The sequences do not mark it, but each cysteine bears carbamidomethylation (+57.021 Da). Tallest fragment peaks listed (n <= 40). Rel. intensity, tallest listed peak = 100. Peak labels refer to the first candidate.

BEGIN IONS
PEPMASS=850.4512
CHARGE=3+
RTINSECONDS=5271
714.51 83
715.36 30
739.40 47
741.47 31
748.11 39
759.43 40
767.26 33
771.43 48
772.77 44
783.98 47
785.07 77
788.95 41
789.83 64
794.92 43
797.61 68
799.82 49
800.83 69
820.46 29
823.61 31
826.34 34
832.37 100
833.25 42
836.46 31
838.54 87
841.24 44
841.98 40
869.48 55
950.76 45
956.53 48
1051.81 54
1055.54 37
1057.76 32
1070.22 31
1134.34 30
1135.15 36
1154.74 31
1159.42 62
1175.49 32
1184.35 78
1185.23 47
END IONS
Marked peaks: b15^2+ 797.61, b22^2+ 1159.42, y8 869.48, b20^2+ 1051.81, y9 956.53, b16^2+ 841.24, b14^2+ 748.11, y10 1055.54, y11 1154.74
Assignment: QAPDLRGISEQSLVVSGVQHQSTL
ID confidence: probable, 90%
Modifications: none
Monoisotopic mass: 2548.3245 Da
Intensity explained: 23%
Bonds covered: 6 of 23
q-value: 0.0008
Taxon: Homo sapiens

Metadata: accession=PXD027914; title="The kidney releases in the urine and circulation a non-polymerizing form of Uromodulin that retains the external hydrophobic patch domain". Taxonomy: Homo sapiens. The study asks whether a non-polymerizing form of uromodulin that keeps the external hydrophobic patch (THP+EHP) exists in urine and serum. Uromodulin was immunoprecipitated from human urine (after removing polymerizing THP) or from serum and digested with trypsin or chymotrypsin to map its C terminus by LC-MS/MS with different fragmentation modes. Experimental condition: method: Orbitrap Fusion Lumos, chymotrypsin digest, CID. The digest was prepared with chymotrypsin. Fragmentation was done with CID. MS2 resolution: low (0.5 m/z tolerance).